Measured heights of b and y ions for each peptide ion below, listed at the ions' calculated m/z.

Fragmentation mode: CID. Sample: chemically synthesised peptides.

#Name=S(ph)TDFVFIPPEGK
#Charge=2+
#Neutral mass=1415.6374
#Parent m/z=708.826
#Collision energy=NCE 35
384.080 <2%> "b3"
430.230 <1%> "y4"
527.282 <100%> "y5"
531.149 <3%> "b4"
574.803 <7%> "y10^2+"
630.217 <9%> "b5"
640.366 <12%> "y6"
777.286 <2%> "b6"
787.435 <21%> "y7"
886.503 <6%> "y8"
890.370 <21%> "b7"
1033.572 <2%> "y9"
//

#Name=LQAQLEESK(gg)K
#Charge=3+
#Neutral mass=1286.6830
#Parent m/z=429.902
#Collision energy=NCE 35
147.113 <4%> "y1"
238.645 <3%> "y3^2+"
242.150 <32%> "b2"
303.166 <5%> "y4^2+"
313.187 <11%> "b3"
367.688 <7%> "y5^2+"
389.251 <10%> "y2"
441.246 <32%> "b4"
476.283 <30%> "y3"
488.259 <5%> "y7^2+"
523.777 <83%> "y8^2+"
554.330 <38%> "b5"
571.296 <8%> "b9^2+"
587.807 <100%> "y9^2+"
605.325 <91%> "y4"
683.372 <10%> "b6"
734.368 <10%> "y5"
812.415 <2%> "b7"
847.452 <6%> "y6"
//

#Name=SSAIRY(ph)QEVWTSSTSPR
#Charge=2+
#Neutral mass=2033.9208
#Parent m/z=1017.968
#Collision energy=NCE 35
359.204 <7%> "y3"
460.251 <7%> "y4"
508.216 <3%> "b8^2+"
515.294 <9%> "b5"
547.283 <15%> "y5"
575.280 <2%> "y10^2+"
634.315 <28%> "y6"
639.310 <1%> "y11^2+"
650.790 <2%> "b10^2+"
701.314 <3%> "b11^2+"
735.363 <51%> "y7"
744.830 <4%> "b12^2+"
758.323 <63%> "b6"
760.825 <3%> "y12^2+"
788.346 <2%> "b13^2+"
838.875 <6%> "y13^2+"
882.385 <3%> "b15^2+"
886.382 <20%> "b7"
895.417 <12%> "y14^2+"
921.442 <100%> "y8"
930.936 <28%> "y15^2+"
974.452 <12%> "y16^2+"
1020.511 <3%> "y9"
1114.493 <74%> "b9"
1149.553 <17%> "y10"
1277.612 <12%> "y11"
1300.572 <52%> "b10"
1401.620 <5%> "b11"
1488.652 <3%> "b12"
1520.642 <12%> "y12"
1575.684 <2%> "b13"
1676.743 <3%> "y13"
1763.764 <3%> "b15"
1860.864 <3%> "y15"
//

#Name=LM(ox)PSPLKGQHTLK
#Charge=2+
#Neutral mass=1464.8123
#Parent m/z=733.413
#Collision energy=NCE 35
261.127 <5%> "b2"
361.245 <2%> "y3"
445.212 <2%> "b4"
498.303 <3%> "y4"
511.311 <13%> "y9^2+"
603.819 <100%> "b11^2+"
655.348 <2%> "b6"
660.361 <11%> "b12^2+"
676.871 <6%> "y12^2+"
683.383 <11%> "y6"
811.478 <3%> "y7"
968.523 <3%> "b9"
1021.615 <18%> "y9"
1105.582 <3%> "b10"
1205.700 <42%> "y11"
1206.630 <24%> "b11"
//

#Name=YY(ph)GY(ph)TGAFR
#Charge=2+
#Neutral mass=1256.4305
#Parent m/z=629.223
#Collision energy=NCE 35
322.187 <9%> "y2"
393.224 <3%> "y3"
397.665 <2%> "y6^2+"
407.100 <52%> "b2"
426.176 <2%> "y7^2+"
450.246 <12%> "y4"
464.122 <7%> "b3"
547.691 <7%> "y8^2+"
551.294 <29%> "y5"
707.151 <13%> "b4"
794.323 <8%> "y6"
808.199 <1%> "b5"
851.345 <100%> "y7"
936.258 <4%> "b7"
1083.326 <3%> "b8"
1094.374 <11%> "y8"
//

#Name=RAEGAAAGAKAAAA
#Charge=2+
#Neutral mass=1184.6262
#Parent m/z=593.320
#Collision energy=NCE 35
228.146 <2%> "b2"
303.166 <1%> "y4"
314.164 <2%> "b7^2+"
342.675 <27%> "b8^2+"
357.188 <7%> "b3"
378.193 <1%> "b9^2+"
414.210 <3%> "b4"
431.261 <7%> "y5"
442.241 <5%> "b10^2+"
477.759 <74%> "b11^2+"
485.247 <11%> "b5"
502.298 <2%> "y6"
513.278 <58%> "b12^2+"
548.797 <32%> "b13^2+"
556.284 <33%> "b6"
559.320 <5%> "y7"
627.321 <47%> "b7"
630.357 <2%> "y8"
684.342 <20%> "b8"
701.394 <2%> "y9"
755.379 <100%> "b9"
772.431 <50%> "y10"
829.453 <4%> "y11"
883.474 <20%> "b10"
954.512 <3%> "b11"
1029.532 <1%> "y13"
//

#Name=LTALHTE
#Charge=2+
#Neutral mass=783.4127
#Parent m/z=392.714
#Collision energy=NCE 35
215.139 <41%> "b2"
249.108 <3%> "y2"
286.176 <3%> "b3"
386.167 <5%> "y3"
499.251 <9%> "y4"
536.319 <3%> "b5"
570.288 <100%> "y5"
637.367 <1%> "b6"
671.336 <17%> "y6"
//

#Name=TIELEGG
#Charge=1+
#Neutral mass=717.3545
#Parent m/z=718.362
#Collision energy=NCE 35
215.139 <5%> "b2"
262.103 <2%> "y3"
344.182 <21%> "b3"
375.187 <10%> "y4"
457.266 <32%> "b4"
504.230 <22%> "y5"
586.308 <100%> "b5"
643.330 <38%> "b6"
//

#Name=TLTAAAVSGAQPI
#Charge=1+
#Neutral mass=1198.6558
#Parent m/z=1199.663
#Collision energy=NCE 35
529.298 <3%> "b6"
572.304 <4%> "y6"
628.366 <11%> "b7"
671.372 <2%> "y7"
715.398 <8%> "b8"
742.409 <2%> "y8"
772.420 <6%> "b9"
843.457 <43%> "b10"
884.484 <1%> "y10"
971.516 <100%> "b11"
1068.568 <4%> "b12"
//

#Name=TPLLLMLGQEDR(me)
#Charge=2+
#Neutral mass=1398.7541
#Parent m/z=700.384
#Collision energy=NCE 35
304.162 <6%> "y2"
312.192 <9%> "b3"
425.276 <15%> "b4"
433.204 <6%> "y3"
538.360 <19%> "b5"
544.792 <1%> "y9^2+"
561.263 <16%> "y4"
601.334 <9%> "y10^2+"
618.284 <100%> "y5"
649.860 <9%> "y11^2+"
669.400 <32%> "b6"
731.368 <36%> "y6"
782.484 <39%> "b7"
839.506 <5%> "b8"
862.409 <52%> "y7"
967.565 <5%> "b9"
975.493 <43%> "y8"
1088.577 <11%> "y9"
1096.607 <8%> "b10"
1201.661 <3%> "y10"
1211.634 <4%> "b11"
//